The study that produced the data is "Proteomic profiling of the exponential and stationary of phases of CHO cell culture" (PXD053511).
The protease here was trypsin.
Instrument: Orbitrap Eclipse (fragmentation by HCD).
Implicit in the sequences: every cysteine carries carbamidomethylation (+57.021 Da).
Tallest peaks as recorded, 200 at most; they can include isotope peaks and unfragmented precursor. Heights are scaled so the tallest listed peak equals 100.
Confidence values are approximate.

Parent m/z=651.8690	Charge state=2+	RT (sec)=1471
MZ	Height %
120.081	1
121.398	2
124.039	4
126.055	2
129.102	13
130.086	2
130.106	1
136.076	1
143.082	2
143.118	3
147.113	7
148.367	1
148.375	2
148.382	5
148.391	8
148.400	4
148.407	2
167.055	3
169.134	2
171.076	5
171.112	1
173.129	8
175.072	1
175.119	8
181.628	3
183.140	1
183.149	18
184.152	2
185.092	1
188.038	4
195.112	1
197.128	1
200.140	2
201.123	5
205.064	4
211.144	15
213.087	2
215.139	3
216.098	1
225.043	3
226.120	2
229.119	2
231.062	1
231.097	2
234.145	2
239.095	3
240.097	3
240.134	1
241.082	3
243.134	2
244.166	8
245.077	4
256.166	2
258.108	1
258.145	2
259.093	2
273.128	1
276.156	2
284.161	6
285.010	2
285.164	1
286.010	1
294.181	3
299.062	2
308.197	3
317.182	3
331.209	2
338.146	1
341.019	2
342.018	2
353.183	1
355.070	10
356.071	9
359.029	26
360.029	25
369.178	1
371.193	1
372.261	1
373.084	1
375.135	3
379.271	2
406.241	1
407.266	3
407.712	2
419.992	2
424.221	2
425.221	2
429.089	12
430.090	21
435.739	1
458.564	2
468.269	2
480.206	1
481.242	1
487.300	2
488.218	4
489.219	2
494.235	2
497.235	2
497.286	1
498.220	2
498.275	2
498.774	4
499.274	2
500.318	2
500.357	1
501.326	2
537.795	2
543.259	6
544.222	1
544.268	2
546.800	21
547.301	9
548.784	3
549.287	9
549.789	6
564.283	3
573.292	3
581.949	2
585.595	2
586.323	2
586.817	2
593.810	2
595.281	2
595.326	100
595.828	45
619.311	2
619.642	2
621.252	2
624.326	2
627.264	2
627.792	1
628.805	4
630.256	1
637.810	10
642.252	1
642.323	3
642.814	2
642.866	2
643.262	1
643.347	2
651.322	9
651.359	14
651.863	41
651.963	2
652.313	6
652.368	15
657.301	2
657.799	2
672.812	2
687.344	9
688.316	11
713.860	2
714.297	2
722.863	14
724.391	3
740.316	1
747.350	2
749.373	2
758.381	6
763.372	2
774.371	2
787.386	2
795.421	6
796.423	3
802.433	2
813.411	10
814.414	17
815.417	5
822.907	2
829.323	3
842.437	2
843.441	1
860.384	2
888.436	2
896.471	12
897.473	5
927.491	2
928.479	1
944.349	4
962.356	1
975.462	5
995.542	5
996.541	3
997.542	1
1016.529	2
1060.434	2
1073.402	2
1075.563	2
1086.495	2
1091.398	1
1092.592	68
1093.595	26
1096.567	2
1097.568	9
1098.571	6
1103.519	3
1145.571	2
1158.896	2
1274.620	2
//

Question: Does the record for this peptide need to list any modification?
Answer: None.

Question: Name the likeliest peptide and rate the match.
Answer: LPPVTAQQHGVR, probability 99%

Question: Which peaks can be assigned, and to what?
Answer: [(169.134, "internal PV-CO"), (173.129, "internal VT-CO"), (175.119, "y1"), (183.149, "a2"), (184.152, "a2 M+1"), (195.112, "internal PP"), (197.128, "internal PV"), (201.123, "internal VT"), (211.144, "b2"), (294.181, "internal PPV"), (308.197, "b3"), (331.209, "y3"), (379.271, "a4"), (407.266, "b4"), (468.269, "y4"), (498.275, "y9++"), (537.795, "y10-H2O++"), (546.800, "y10++"), (547.301, "y10++ M+1"), (586.323, "y11-H2O++"), (586.817, "y11-NH3++"), (595.326, "y11++"), (595.828, "y11++ M+1"), (642.866, "p-H2O++"), (724.391, "y6"), (795.421, "y7"), (796.423, "y7 M+1"), (896.471, "y8"), (897.473, "y8 M+1"), (995.542, "y9"), (996.541, "y9 M+1"), (997.542, "y9 M+2"), (1075.563, "y10-NH3"), (1092.592, "y10"), (1093.595, "y10 M+1")]

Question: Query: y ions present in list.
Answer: y1, y3, y4, y6, y7, y8, y9, y10 and y11.

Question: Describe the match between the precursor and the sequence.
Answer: Compared with the calculated m/z (651.8675), the error amounts to +2.3 ppm.